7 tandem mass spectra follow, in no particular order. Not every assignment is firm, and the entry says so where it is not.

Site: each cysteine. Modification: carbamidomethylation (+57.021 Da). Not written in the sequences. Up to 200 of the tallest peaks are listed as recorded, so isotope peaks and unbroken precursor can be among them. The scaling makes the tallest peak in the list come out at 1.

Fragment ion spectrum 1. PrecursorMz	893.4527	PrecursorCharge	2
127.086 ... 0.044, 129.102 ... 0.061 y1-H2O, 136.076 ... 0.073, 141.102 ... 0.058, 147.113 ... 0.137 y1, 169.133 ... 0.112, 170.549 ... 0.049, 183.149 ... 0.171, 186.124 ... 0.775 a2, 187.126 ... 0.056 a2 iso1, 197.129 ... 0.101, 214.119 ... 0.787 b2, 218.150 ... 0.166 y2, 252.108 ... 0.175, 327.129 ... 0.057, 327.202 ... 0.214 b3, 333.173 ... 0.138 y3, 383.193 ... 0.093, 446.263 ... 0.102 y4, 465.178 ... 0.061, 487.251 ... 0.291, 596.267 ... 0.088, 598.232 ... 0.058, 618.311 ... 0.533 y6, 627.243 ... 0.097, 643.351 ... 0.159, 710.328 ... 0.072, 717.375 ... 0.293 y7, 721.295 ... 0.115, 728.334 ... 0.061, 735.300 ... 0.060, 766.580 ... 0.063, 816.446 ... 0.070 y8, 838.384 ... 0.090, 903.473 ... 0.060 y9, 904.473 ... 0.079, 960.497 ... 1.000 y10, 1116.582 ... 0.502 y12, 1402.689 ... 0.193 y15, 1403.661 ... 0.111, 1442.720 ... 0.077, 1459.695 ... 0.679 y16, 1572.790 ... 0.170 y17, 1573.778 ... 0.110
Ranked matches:
1. NVLGGNN[Deamidated]GVGSVVGDLDAK (85%)
2. NVLGGN[Deamidated]NGVGSVVGDLDAK (10%)
The site of the modification is ambiguous.
Explained intensity: 70% | Species: Flavobacterium johnsoniae | Precursor neutral mass: 1784.891 Da | Residues whose order the peaks leave open: N1-V2, G5-N7, G8-V9, G14-D15

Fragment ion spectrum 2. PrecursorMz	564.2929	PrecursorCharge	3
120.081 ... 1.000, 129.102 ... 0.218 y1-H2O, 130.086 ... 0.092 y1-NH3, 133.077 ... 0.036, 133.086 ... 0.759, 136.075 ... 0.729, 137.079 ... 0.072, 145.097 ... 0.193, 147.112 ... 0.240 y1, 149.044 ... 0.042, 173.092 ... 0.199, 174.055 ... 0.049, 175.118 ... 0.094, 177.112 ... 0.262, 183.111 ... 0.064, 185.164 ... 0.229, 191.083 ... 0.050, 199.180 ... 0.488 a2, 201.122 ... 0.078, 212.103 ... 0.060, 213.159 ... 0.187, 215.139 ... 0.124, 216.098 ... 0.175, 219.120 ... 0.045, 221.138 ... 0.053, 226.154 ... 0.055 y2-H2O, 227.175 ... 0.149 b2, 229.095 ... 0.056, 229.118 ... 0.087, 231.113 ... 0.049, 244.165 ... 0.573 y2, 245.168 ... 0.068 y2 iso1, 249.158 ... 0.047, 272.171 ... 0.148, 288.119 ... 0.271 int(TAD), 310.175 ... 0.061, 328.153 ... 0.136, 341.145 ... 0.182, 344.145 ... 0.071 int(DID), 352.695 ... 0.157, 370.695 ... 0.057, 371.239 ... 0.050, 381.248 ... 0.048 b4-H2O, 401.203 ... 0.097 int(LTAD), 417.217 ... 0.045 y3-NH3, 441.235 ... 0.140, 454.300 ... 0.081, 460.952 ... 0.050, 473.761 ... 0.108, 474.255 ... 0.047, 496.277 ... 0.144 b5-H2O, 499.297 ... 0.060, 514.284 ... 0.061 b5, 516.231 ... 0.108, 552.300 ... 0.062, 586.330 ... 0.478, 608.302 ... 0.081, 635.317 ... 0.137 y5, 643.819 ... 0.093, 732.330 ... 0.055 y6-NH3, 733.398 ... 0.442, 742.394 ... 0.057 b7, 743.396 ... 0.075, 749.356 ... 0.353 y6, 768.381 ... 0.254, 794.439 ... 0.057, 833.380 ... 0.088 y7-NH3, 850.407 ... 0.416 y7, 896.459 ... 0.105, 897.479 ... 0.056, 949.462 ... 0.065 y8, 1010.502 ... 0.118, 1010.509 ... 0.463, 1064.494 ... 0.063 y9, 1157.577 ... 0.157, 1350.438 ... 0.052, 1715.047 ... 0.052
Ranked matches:
1. LLTADIDVTNNSW[Trp->Kynurenin]PK (85%)
Explained intensity: 31% | Precursor neutral mass: 1689.857 Da | Residues whose order the peaks leave open: T3-D5, N11-W13

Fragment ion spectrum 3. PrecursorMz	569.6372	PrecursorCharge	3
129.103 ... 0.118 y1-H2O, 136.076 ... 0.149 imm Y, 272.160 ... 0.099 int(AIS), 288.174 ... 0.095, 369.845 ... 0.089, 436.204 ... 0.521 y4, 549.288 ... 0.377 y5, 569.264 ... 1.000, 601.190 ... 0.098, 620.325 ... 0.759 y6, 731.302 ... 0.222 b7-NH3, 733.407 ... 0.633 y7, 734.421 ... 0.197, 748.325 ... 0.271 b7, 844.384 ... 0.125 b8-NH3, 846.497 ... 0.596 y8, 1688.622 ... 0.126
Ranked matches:
1. YNN[Deamidated]GANLLLLAISSDK (65%)
2. YN[Deamidated]NGANLLLLAISSDK (20%)
Species: Flavobacterium johnsoniae | Precursor neutral mass: 1705.890 Da

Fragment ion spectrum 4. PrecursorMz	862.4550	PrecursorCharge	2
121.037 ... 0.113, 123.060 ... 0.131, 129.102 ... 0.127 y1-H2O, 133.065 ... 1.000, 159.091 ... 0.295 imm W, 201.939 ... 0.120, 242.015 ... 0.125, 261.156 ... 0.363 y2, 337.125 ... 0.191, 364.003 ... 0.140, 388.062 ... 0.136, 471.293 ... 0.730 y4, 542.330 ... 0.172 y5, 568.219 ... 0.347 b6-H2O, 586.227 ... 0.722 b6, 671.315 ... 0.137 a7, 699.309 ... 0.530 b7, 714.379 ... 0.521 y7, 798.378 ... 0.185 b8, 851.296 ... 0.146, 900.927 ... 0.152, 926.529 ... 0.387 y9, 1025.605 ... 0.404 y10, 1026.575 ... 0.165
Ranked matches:
1. [Acetyl]-AGDWGGIVVLGDAPINK (35%)
Precursor neutral mass: 1722.895 Da

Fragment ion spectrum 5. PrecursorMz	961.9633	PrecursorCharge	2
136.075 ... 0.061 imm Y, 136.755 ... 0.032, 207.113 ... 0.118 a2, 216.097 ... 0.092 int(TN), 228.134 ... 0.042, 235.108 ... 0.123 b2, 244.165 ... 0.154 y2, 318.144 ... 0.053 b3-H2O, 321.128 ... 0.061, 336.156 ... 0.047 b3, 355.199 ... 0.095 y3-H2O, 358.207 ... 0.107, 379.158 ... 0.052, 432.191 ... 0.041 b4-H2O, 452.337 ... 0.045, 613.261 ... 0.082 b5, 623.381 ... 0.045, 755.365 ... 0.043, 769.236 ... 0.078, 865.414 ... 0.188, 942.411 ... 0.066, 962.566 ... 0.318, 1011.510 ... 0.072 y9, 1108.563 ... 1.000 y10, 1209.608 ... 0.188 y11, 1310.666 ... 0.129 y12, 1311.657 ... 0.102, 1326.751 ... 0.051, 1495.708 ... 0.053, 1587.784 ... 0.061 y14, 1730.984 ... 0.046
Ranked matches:
1. SFTNYTTPGSIFSFEPK (90%)
Explained intensity: 64% | Species: Flavobacterium johnsoniae | Precursor neutral mass: 1921.912 Da | Residues whose order the peaks leave open: S1-F2, N4-Y5, G9-E15, P16-K17

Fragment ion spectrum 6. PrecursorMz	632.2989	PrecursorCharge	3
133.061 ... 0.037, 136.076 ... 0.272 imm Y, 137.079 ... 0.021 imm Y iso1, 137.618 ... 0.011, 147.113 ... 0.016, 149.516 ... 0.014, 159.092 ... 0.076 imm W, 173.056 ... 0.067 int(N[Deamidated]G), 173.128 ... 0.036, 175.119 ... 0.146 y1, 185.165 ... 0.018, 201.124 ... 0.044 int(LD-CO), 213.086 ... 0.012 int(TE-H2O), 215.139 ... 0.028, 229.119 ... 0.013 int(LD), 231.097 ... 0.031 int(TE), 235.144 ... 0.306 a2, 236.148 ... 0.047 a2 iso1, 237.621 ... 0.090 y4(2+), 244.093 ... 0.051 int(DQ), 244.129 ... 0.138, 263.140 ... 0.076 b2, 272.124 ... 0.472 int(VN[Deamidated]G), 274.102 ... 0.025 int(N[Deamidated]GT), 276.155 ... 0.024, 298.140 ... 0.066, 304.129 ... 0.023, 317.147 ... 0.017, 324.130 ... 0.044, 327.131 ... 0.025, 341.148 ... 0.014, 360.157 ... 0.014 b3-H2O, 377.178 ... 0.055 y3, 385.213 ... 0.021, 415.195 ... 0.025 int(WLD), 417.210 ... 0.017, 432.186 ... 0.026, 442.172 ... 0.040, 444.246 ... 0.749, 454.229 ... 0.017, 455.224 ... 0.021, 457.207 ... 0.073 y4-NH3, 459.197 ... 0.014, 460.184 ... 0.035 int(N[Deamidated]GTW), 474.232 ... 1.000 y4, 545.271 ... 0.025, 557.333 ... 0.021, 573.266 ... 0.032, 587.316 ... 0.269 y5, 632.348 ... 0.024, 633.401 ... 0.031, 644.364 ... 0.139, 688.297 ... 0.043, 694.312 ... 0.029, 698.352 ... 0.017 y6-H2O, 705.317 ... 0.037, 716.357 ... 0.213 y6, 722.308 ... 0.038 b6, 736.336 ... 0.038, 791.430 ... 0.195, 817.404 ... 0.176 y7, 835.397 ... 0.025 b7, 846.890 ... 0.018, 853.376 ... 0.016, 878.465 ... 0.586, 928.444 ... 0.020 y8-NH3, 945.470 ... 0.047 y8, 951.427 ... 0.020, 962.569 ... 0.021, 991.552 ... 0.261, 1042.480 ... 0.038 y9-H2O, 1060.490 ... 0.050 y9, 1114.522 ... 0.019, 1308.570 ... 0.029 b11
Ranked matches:
1. YVN[Deamidated]GTWLDQTEIPSDR (95%)
Explained intensity: 57% | Species: Flavobacterium johnsoniae | Precursor neutral mass: 1893.875 Da | Residues whose order the peaks leave open: Y1-V2, N3-W6, S14-D15

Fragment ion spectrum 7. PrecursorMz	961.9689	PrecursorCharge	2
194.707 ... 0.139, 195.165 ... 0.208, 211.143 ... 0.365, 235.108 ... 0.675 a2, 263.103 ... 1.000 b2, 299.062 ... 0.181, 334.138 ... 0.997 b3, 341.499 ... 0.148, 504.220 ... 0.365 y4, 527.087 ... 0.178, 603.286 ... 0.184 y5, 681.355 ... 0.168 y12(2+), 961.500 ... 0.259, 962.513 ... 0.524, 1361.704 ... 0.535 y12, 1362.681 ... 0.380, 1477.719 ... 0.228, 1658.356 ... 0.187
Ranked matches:
1. DFAIDPTGNYLLVGHQY (90%)
Explained intensity: 58% | Precursor neutral mass: 1921.923 Da | Residues whose order the peaks leave open: D1-F2, I4-D5, P6-L12, G14-Y17

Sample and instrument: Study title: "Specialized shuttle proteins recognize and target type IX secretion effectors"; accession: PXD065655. Species sampled: Flavobacterium johnsoniae. The digesting enzyme was trypsin. Mass spectrometer: Q Exactive Plus. Multiply charged fragments may be listed at their singly charged m/z, since the data were charge-deconvoluted.